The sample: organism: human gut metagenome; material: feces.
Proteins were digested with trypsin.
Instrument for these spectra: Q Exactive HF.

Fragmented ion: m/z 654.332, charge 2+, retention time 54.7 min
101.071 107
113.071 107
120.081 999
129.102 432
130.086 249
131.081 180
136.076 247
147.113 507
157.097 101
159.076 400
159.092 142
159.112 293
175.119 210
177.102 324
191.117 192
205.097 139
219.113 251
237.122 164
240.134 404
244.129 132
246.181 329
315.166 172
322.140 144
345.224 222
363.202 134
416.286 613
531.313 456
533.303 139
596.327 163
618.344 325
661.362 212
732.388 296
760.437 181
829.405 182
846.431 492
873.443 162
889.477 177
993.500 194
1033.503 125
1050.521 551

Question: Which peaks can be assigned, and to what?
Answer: imm. F (120.081) | y1-18 (129.102) | y1-17 (130.086) | a2 (131.081) | y1 (147.113) | int VG (157.097) | b2 (159.076) | int GF-28 (177.102) | int GF (205.097) | b3-18 (240.134) | int SVG (244.129) | y2 (246.181) | b4 (315.166) | y4 (416.286) | y5 (531.313) | y6 (618.344) | y7 (732.388) | y8-17 (829.405) | y8 (846.431) | y9 (993.500) | y10-17 (1033.503) | y10 (1050.521)

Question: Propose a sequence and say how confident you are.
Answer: ASVGFNNSN(+0.98)GIVK - 99%